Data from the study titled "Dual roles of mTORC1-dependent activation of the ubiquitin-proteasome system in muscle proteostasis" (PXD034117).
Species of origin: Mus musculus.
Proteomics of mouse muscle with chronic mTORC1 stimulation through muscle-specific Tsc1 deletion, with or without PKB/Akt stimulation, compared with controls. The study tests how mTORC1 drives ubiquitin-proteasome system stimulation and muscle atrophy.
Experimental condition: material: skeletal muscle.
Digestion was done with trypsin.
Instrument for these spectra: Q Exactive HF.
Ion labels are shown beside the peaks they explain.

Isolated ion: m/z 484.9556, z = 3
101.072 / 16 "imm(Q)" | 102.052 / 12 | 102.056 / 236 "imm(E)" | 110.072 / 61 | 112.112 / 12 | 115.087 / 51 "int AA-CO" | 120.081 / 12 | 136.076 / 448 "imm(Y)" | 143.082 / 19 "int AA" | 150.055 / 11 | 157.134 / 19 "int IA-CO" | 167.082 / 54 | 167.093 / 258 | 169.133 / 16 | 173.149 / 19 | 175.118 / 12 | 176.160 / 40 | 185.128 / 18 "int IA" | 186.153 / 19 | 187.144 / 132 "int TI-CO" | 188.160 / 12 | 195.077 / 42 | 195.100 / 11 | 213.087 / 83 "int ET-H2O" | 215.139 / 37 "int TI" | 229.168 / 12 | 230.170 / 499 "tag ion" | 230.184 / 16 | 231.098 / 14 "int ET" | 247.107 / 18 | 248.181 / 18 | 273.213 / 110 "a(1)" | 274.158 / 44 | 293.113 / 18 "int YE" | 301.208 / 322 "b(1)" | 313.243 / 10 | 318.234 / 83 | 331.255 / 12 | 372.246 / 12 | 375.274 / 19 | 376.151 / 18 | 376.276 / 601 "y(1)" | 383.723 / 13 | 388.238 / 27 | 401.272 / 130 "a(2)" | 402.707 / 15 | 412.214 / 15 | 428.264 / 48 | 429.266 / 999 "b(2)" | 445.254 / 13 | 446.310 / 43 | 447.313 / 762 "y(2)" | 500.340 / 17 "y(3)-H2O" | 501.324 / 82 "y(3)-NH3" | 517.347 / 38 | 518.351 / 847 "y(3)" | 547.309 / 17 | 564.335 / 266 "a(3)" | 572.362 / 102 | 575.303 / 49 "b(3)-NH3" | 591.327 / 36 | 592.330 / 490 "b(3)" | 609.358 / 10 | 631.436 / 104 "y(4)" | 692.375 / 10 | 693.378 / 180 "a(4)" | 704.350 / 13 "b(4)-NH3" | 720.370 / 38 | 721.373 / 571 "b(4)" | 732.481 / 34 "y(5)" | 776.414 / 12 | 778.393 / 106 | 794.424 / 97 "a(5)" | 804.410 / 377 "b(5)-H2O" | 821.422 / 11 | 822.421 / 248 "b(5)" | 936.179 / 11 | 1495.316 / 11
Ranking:
1. [TMT6plex]-AQYETIAAK[TMT6plex] (confidence 0.99)
Modified residues: a TMT 6/10/11-plex tag on the N-terminus and a TMT 6/10/11-plex tag on K9
Precursor mass error: +4.1 ppm
Matched intensity: 85%
Source protein: Desmin (Des, P31001)
Taxon: Mus musculus
Residues whose order the peaks leave open: none